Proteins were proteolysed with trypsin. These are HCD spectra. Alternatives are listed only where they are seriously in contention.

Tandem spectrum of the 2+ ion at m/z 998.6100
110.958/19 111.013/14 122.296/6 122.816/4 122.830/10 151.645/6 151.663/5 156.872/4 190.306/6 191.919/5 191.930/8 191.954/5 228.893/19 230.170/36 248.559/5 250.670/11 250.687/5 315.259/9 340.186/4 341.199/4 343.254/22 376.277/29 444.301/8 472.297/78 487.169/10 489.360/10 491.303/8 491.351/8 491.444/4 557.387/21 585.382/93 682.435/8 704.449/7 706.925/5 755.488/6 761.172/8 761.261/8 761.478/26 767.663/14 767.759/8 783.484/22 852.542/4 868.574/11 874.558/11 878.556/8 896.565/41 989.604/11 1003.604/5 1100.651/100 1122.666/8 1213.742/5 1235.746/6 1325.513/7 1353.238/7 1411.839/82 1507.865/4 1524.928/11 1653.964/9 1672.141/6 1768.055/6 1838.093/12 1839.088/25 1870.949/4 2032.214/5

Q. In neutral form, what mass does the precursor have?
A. It comes to 1995.205 Da, via (m/z − 1.00728) × 2.

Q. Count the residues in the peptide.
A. The peptide has 14 residues.

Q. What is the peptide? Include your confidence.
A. [+229.1629]-LELPTLPEIGSQLK[+229.1629] - high

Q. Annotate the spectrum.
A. 1100.651 [y8]; 585.382 [b3]; 1411.839 [y11]; 472.297 [b2]; 896.565 [b6]; 230.170 [tag ion]; 376.277 [y1]; 761.478 [y5]; 343.254 [b1]; 783.484 [b5]; 557.387 [a3]; 989.604 [p-H2O++]; 874.558 [y6]; 868.574 [a6]; 1524.928 [y12]; 489.360 [y2]; 1653.964 [y13]; 315.259 [a1]; 878.556 [b6-H2O]; 682.435 [b4]; 1122.666 [b8]; 444.301 [a2]; 704.449 [y4]; 1235.746 [b9]; 755.488 [a5]; 1213.742 [y9]; 1003.604 [y7]; 340.186 [internal-ELP]; 1507.865 [b12]

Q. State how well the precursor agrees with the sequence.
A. Error in ppm: +1.6 (calculated m/z 998.6084).

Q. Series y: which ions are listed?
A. y1, y2, y4, y5, y6, y7, y8, y9, y11, y12 and y13.